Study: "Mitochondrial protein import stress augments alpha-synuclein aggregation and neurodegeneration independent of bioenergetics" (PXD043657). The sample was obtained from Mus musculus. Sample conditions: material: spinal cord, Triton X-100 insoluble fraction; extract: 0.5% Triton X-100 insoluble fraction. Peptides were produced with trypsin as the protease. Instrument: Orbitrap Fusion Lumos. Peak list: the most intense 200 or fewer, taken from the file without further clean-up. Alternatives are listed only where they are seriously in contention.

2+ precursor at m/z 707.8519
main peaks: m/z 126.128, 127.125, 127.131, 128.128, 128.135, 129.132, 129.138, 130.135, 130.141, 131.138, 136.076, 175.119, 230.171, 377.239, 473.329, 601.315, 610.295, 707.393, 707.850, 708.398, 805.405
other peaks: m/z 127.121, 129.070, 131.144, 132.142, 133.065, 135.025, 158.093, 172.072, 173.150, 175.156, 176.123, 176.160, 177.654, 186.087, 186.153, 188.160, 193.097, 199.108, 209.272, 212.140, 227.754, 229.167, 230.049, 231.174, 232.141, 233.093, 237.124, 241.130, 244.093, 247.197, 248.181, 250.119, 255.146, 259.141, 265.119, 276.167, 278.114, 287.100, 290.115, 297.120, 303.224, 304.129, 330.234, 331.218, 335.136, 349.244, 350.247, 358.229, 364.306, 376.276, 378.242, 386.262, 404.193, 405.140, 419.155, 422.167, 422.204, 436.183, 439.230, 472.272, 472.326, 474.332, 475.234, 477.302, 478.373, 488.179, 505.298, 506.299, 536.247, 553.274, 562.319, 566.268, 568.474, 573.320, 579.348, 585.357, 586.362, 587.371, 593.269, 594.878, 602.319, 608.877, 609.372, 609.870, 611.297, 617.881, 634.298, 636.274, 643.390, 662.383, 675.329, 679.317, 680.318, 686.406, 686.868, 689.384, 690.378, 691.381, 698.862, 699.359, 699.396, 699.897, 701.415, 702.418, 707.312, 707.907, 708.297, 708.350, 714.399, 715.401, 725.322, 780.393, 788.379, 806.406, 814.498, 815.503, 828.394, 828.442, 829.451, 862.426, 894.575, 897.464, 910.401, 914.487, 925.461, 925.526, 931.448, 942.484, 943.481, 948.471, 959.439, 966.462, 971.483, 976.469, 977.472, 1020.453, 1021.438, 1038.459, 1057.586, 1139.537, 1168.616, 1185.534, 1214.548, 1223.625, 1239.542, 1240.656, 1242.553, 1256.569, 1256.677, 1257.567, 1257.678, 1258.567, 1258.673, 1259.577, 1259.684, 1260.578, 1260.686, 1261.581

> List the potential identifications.
(tmt)-FQGQN(deam)GNYTR (almost certain)

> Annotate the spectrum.
reporter 126.128 | reporter 127.121 | reporter 127.125 | reporter 127.131 | reporter 128.128 | reporter 128.135 | reporter 129.132 | reporter 129.138 | reporter 130.135 | reporter 130.141 | reporter 131.138 | reporter 131.144 | reporter+i 132.142 | imm(Y) 136.076 | y1-NH3 158.093 | y1 175.119 | y1+i 176.123 | whole tag 230.171 | whole tag+i 231.174 | y2-NH3 259.141 | y2 276.167 | internal N(deam)GN 287.100 | internal GNY 335.136 | a1 349.244 | a1+i 350.247 | b1 377.239 | b1+i 378.242 | y3-NH3 422.204 | internal GNYT 436.183 | y3 439.230 | a2 477.302 | b2 505.298 | b2+i 506.299 | y4-NH3 536.247 | y4 553.274 | b3 562.319 | y5-NH3 593.269 | y5 610.295 | y5+i 611.297 | a4 662.383 | b4 690.378 | b4+i 691.381 | prec(2+) 707.850 | prec(2+)+i 708.350 | y6 725.322 | b5-NH3 788.379 | b5 805.405 | b5+i 806.406 | b6 862.426 | y8 910.401 | a7 948.471 | b7-NH3 959.439 | b7 976.469 | b7+i 977.472 | y9-H2O 1020.453 | y9-NH3 1021.438 | y9 1038.459 | b8 1139.537

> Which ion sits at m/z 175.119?
m/z 175.119 is identified as y1, representing the last residue (R), charge 1+.